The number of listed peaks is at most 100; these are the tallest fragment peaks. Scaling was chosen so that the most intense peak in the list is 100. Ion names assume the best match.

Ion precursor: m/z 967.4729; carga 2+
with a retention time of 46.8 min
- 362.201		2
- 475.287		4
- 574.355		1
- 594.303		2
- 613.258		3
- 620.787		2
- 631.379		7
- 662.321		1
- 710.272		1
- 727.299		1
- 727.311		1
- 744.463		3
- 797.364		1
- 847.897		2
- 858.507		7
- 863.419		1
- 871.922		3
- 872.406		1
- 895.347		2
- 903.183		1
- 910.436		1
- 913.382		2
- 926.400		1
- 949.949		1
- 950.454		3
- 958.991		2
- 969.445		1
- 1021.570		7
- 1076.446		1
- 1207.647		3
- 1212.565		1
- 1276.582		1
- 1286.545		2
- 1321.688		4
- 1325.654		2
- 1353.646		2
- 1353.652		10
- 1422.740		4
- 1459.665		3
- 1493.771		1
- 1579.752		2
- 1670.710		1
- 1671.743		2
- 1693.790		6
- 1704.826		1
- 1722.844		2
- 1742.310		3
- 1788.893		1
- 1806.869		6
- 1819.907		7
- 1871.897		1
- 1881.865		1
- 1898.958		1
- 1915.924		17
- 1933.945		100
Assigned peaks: {"1933.945": "p", "1819.907": "y16", "631.379": "y6", "858.507": "y8", "1021.570": "y9", "1422.740": "y12", "475.287": "y4", "1321.688": "y11", "613.258": "b6", "1207.647": "y10", "744.463": "y7", "1459.665": "b13", "913.382": "b8", "1722.844": "y15", "362.201": "y3", "1286.545": "b11-17", "727.299": "b7", "1076.446": "b9", "1704.826": "y15-18", "574.355": "y5", "1493.771": "y13", "710.272": "b7-17"}
Proposed sequence: NPNDATNWYNLGVLQSK (confident)
Modifications: none
Molecular formula: C85H128N24O28
Monoisotopic mass: 1932.9330 Da
Precursor error: -0.9 ppm
Measured neutral mass: 1932.931 Da

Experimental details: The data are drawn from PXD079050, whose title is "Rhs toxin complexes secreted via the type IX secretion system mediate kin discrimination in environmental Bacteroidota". Sample from Chryseobacterium nematophagum. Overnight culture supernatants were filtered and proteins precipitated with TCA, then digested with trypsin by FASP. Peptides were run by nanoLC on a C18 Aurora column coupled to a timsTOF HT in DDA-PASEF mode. Experimental condition: material: culture supernatant (secreted proteins); time: overnight culture; extract: TCA precipitation. Proteins were subjected to digestion with trypsin. MS/MS acquired on timsTOF HT.